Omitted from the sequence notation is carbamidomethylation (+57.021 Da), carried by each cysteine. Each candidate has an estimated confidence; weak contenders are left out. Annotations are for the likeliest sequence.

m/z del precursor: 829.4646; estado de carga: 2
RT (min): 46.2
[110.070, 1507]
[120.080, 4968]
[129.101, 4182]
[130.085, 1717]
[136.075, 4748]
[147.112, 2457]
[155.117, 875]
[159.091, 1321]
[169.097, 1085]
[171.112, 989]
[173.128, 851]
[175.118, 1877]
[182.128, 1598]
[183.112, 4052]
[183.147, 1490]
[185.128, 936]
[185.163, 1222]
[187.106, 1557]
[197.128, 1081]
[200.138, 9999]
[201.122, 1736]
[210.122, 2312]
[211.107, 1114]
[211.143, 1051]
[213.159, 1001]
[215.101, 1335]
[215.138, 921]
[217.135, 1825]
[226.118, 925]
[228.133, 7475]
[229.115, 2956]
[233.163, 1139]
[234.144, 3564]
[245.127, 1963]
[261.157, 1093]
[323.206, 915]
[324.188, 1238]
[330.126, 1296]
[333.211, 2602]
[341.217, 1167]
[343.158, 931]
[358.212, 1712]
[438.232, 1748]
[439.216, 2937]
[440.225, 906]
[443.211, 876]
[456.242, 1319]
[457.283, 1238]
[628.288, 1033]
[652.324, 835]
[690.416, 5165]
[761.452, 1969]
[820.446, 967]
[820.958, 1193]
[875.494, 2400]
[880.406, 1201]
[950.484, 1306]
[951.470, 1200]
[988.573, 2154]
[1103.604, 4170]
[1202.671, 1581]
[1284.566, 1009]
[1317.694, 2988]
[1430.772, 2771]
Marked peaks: 147.11 [y1] | 234.14 [y2] | 333.21 [y3] | 690.42 [y6] | 1202.67 [y11] | 1317.69 [y12] | 1430.77 [y13] | 228.13 [b2] | 341.22 [b3] | 456.24 [b4] | 129.10 [y1-H2O] | 130.09 [y1-NH3] | 210.12 [b2-H2O] | 211.11 [b2-NH3] | 323.21 [b3-H2O] | 324.19 [b3-NH3] | 438.23 [b4-H2O] | 439.22 [b4-NH3] | 950.48 [b9-H2O] | 951.47 [b9-NH3] | 200.14 [a2] | 820.45 [p-H2O++] | 169.10 [int(VS-H2O)] | 185.16 [int(VI-CO)] | 187.11 [int(VS)] | 201.12 [int(ID-CO)] | 213.16 [int(VI)] | 229.12 [int(ID)] | 233.16 [int(FI-CO)] | 245.13 [int(PF)] | 261.16 [int(FI)] | 343.16 [int(DLN)] | 358.21 [int(PFI)] | 120.08 [immonium F]
Candidate sequences: {"QVIDIDLNGPFIVSK": "99%"}
Calculated mass: 1656.9087 Da
Intensity explained: 63%
Neutral mass: 1656.915 Da

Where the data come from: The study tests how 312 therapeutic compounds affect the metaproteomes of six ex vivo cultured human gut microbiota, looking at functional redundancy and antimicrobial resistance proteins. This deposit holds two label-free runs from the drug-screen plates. Sample conditions: organism: human gut metagenome; material: feces (ex vivo cultured gut microbiota). enzyme=trypsin. The peptide ions were fragmented by HCD; the mass spectrometer was Orbitrap Exploris 480.